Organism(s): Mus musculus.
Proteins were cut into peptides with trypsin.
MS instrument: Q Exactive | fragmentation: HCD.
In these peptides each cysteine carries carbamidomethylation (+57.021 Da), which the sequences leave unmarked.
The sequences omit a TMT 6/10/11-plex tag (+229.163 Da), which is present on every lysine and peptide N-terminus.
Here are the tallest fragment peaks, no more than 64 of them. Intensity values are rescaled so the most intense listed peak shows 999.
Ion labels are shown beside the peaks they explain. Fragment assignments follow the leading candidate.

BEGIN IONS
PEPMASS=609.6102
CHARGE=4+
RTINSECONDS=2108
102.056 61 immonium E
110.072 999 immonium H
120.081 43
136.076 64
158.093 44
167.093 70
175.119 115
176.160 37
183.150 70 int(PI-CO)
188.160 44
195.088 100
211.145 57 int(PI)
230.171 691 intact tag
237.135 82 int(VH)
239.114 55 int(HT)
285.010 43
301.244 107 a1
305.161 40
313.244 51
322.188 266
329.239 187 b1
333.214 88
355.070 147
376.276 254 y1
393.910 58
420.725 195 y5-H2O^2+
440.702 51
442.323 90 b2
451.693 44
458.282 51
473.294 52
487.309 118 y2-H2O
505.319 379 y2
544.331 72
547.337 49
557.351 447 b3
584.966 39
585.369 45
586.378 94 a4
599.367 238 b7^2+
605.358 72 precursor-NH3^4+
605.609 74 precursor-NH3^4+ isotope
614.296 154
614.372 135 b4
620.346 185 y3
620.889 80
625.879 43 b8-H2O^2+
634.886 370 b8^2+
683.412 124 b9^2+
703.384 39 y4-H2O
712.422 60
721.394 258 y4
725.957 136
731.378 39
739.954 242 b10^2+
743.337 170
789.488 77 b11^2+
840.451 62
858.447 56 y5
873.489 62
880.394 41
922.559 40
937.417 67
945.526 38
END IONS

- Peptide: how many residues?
  Residues: 16.

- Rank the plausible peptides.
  {"VLDGPEKAPIVHTDEK": "high"}

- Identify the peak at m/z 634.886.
  The ion observed at m/z 634.886 is b8^2+. It represents the first 8 residues (VLDGPEKA), charge 2+.

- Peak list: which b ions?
  b1, b2, b3, b4, b7, b8, b9, b10 and b11.